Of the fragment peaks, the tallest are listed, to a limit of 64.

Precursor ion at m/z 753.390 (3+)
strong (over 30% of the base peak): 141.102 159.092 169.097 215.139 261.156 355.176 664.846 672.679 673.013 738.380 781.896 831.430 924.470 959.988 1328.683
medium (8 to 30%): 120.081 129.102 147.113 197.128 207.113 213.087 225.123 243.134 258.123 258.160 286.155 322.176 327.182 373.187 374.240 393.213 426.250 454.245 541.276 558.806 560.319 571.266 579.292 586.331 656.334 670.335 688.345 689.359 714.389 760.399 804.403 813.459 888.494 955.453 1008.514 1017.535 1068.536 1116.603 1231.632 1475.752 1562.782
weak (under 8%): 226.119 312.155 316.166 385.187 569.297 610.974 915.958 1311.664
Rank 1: ELPAWVSFPDVEKAEWLNK - almost certain
Elemental formula: C107H156N24O30; Calculated monoisotopic mass: 2257.1419 Da; Share of listed intensity explained: 88%; Cleavages seen: 17 of 18; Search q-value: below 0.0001; Organism: Homo sapiens; Stretches of unproven order: E1-L2
Peaks accounted for:
| m/z | ion |
|---|---|
| 120.081 | F immonium |
| 129.102 | y1-H2O |
| 141.102 | int. PA-CO |
| 147.113 | y1 |
| 159.092 | W immonium |
| 169.097 | int. PA |
| 213.087 | int. PD |
| 215.139 | a2 |
| 225.123 | b2-H2O |
| 243.134 | b2 |
| 258.123 | int. AW |
| 258.160 | int. WV-CO |
| 261.156 | y2 |
| 286.155 | int. WV |
| 312.155 | int. PDV |
| 322.176 | b3-H2O |
| 355.176 | int. PAW |
| 373.187 | int. WVS |
| 374.240 | y3 |
| 393.213 | b4-H2O |
| 454.245 | int. PAWV |
| 541.276 | int. PAWVS |
| 558.806 | y9++ |
| 560.319 | y4 |
| 569.297 | int. PDVEK |
| 579.292 | b5-H2O |
| 656.334 | y11-NH3++ |
| 664.846 | y11++ |
| 672.679 | y17+++ |
| 673.013 | y17+++ M+1 |
| 688.345 | int. PAWVSF |
| 689.359 | y5 |
| 738.380 | y12++ |
| 760.399 | y6 |
| 781.896 | y13++ |
| 831.430 | y14++ |
| 888.494 | y7 |
| 915.958 | y15-NH3++ |
| 924.470 | y15++ |
| 959.988 | y16++ |
| 1008.514 | y17++ |
| 1017.535 | y8 |
| 1116.603 | y9 |
| 1231.632 | y10 |
| 1311.664 | y11-NH3 |
| 1328.683 | y11 |
| 1475.752 | y12 |
| 1562.782 | y13 |

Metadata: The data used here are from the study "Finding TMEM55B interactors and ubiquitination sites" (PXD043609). The analysed material came from Homo sapiens. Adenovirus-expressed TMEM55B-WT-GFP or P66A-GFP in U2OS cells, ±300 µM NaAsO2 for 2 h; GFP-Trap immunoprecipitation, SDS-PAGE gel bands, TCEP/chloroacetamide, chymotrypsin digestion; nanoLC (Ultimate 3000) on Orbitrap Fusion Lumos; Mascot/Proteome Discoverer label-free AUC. Recorded for this sample: strain: U2OS; material: cells; genotype: overexpression of TMEM55B-GFP; extract: GFP immunoprecipitation, gel bands. For these measurements the instrument was Orbitrap Fusion Lumos and fragmentation was done by HCD.